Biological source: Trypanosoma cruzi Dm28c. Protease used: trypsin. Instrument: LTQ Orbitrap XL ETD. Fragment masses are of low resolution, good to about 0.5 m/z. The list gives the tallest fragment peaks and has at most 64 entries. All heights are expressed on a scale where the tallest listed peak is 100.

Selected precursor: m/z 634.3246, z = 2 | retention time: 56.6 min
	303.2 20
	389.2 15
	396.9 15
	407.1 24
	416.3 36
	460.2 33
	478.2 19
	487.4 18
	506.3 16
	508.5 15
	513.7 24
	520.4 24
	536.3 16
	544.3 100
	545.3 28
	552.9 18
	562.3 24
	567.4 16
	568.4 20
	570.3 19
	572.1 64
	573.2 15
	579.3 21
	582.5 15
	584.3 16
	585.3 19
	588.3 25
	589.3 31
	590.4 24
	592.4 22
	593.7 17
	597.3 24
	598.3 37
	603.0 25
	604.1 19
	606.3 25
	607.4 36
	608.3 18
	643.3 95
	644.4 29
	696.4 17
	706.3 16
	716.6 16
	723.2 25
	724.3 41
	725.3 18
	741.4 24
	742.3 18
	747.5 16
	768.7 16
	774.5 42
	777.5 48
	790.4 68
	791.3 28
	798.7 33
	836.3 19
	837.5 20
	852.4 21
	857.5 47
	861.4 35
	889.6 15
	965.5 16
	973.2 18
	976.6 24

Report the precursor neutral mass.
(m/z − 1.00728) × 2 = 1266.635 Da.

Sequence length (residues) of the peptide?
11 residues.

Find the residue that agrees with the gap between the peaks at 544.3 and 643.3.
A residue mass of 99.1, that of valine (V), matches the observed gap of 99.0.

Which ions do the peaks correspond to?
{"y2 +QR": 303.2, "y3 +L": 416.3, "y4 +Q": 544.3, "y5 +V": 643.3, "y6 +F": 790.4, "y7 +A": 861.4, "y8 +D": 976.6, "y9^2 +F": 562.3, "b4": 407.1, "b5 +A": 478.2, "b7 +FV": 724.3, "b9 +QL": 965.5, "b4-H2O": 389.2, "b7-H2O": 706.3, "y4 13C": 545.3, "y5 13C": 644.4, "b7 13C": 725.3, "y6 13C": 791.3}

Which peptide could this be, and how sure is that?
SGFDAFVQLQR 99%